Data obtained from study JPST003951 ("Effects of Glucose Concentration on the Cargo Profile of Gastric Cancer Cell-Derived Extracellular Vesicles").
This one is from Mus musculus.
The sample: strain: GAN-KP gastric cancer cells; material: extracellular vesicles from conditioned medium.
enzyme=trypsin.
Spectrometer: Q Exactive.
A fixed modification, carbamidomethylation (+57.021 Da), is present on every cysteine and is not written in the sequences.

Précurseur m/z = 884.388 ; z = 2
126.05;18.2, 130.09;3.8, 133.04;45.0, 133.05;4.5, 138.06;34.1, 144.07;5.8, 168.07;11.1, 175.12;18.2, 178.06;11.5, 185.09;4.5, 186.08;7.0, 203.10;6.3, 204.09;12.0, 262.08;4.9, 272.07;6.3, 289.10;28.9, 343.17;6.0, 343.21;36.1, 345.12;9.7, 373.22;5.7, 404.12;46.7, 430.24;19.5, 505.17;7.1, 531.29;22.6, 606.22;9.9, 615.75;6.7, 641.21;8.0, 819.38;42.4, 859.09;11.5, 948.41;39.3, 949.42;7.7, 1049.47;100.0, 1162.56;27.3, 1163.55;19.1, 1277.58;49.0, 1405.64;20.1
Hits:
1) TTCQDITECQTSPAR (prob. 99%)
Modifications: only the fixed ones
Chemical formula: C68H114N22O29S2
Theoretical neutral mass: 1766.7563 Da
Share of listed intensity explained: 70%
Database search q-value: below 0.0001
Protein match: Fibulin-2 (Fbln2, P37889)
Residues: 1108-1122
Protein's organism: Mus musculus
Observed mass: 1766.761 Da
Order not fixed by the main ion series: T7-E8, C9-Q10, P13-A14
Annotation:
ion	m/z
y1	175.12
y3	343.21
y4	430.24
y5	531.29
y7	819.38
y9	1049.47
y10	1162.56
y11	1277.58
y12	1405.64
b2	203.10
b5	606.22
b2-H2O	185.09
b3-H2O	345.12
int(TC)	262.08
int(CQ)	289.10
int(CQD)	404.12
int(TCQD)	505.17
imm C(cam)	133.04